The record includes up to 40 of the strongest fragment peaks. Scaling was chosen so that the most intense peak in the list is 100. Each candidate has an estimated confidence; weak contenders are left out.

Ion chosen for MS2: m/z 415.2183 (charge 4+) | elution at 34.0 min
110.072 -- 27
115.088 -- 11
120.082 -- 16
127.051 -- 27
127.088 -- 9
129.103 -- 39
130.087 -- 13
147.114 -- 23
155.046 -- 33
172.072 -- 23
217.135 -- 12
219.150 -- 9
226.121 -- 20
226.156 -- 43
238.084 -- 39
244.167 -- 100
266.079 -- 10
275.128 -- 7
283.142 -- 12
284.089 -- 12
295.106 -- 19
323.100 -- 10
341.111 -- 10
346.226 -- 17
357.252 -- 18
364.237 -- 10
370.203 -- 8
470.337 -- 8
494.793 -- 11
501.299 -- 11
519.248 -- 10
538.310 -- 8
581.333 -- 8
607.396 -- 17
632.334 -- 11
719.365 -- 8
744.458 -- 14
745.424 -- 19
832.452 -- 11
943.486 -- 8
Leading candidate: GNEGPQSPFHHILPK (99%)
Modified residues: none
Elemental formula: C75H112N22O21
Error: +4.1 ppm
Explained intensity: 71%
From protein: GATOR1 complex protein NPRL3 (NPRL3, Q12980)
Organism: Homo sapiens
Observed mass: 1656.844 Da
Order taken from the database: G1-N2, E3-Q6, P8-F9
Marked peaks:
147.114,y1
244.167,y2
357.252,y3
470.337,y4
607.396,y5
744.458,y6
494.793,y8++
538.310,y9++
172.072,b2
129.103,y1-H2O
130.087,y1-NH3
226.156,y2-H2O
155.046,b2-NH3
284.089,b3-NH3
341.111,b4-NH3
226.121,int(PQ)
275.128,int(HH)
283.142,int(GPQ)
364.237,int(HIL)
501.299,int(HHIL)
519.248,int(PFHH)
632.334,int(PFHHI)
745.424,int(PFHHIL)
110.072,imm(H)
120.082,imm(F)

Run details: The sample was prepared from Homo sapiens. Fragmentation was carried out by HCD.